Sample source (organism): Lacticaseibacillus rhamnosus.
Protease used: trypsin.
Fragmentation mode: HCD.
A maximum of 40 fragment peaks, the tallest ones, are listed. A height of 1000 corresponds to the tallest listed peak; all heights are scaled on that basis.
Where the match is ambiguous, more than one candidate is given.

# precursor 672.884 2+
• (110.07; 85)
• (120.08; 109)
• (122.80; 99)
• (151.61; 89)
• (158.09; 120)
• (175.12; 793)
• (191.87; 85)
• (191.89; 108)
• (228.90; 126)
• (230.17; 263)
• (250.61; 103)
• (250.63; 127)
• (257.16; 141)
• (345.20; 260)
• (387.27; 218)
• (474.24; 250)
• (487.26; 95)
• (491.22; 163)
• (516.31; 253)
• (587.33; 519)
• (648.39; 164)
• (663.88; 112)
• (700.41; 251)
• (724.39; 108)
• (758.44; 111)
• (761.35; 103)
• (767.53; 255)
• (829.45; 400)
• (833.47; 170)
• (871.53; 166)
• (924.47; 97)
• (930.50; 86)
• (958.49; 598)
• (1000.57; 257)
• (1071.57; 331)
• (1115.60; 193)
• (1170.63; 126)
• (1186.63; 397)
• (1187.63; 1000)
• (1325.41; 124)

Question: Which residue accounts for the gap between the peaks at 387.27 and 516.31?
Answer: That is a gap of 129.04, so it matches glutamate (E) (residue mass 129.04).

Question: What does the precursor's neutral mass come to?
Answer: Multiplying (m/z − 1.00728) by 2 gives a neutral mass of 1343.753 Da.

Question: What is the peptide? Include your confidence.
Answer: (tmt)-DEIIEELVR
Match confidence: almost certain, 99%

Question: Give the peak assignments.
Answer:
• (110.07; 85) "n/a"
• (120.08; 109) "n/a"
• (122.80; 99) "n/a"
• (151.61; 89) "n/a"
• (158.09; 120) "y(1)-17"
• (175.12; 793) "y(1)"
• (191.87; 85) "n/a"
• (191.89; 108) "n/a"
• (228.90; 126) "n/a"
• (230.17; 263) "cleaved tag"
• (250.61; 103) "n/a"
• (250.63; 127) "n/a"
• (257.16; 141) "y(2)-17"
• (345.20; 260) "b(1)"
• (387.27; 218) "y(3)"
• (474.24; 250) "b(2)"
• (487.26; 95) "n/a"
• (491.22; 163) "n/a"
• (516.31; 253) "y(4)"
• (587.33; 519) "b(3)"
• (648.39; 164) "n/a"
• (663.88; 112) "prec-18^2+"
• (700.41; 251) "b(4)"
• (724.39; 108) "n/a"
• (758.44; 111) "y(6)"
• (761.35; 103) "n/a"
• (767.53; 255) "n/a"
• (829.45; 400) "b(5)"
• (833.47; 170) "n/a"
• (871.53; 166) "y(7)"
• (924.47; 97) "n/a"
• (930.50; 86) "a(6)"
• (958.49; 598) "b(6)"
• (1000.57; 257) "y(8)"
• (1071.57; 331) "b(7)"
• (1115.60; 193) "n/a"
• (1170.63; 126) "n/a"
• (1186.63; 397) "n/a"
• (1187.63; 1000) "n/a"
• (1325.41; 124) "n/a"

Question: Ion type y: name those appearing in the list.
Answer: y1, y3, y4, y6, y7 and y8.